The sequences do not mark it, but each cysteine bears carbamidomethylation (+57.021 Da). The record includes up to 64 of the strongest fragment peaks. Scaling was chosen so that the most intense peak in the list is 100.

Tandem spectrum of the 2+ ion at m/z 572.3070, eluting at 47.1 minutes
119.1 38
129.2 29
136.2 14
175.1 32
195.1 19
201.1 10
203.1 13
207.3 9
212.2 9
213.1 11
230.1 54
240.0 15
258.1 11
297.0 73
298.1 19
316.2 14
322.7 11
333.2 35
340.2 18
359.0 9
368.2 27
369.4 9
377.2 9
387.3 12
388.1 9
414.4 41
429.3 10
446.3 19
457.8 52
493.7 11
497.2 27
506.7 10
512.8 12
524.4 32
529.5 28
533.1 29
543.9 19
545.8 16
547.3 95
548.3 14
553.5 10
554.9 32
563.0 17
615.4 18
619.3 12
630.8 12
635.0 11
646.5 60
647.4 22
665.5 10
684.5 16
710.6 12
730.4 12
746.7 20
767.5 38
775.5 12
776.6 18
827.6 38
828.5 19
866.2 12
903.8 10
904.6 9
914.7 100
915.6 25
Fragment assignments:
m/z 175.1: y1
m/z 387.3: y3
m/z 524.4: y4
m/z 710.6: y5
m/z 767.5: y6
m/z 914.7: y7
m/z 457.8: y7 2+
m/z 230.1: b2
m/z 377.2: b3
m/z 212.2: b2-H2O
m/z 213.1: b2-NH3
m/z 915.6: y7 isotope
Best candidate: TQFGWHVLR, secure, 99%
Mods: none
Molecular formula: C54H78N16O12
Precursor error: +0.8 ppm
Matched intensity: 26%
Bonds covered: 6 of 8
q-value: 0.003
Measured neutral mass: 1142.599 Da
Residues whose order the peaks leave open: T1-Q2, V7-L8

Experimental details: The origin of the sample is Methylorubrum extorquens PA1. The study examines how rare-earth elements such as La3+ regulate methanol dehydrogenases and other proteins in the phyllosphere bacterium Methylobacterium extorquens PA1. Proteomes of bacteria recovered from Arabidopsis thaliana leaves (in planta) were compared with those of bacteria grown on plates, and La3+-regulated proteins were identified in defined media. Conditions of this sample: strain: PA1; material: bacterial cells. Digestion: trypsin. The peptide ions were fragmented by HCD; the mass spectrometer was Orbitrap Fusion. Fragment tolerance: 0.5 m/z.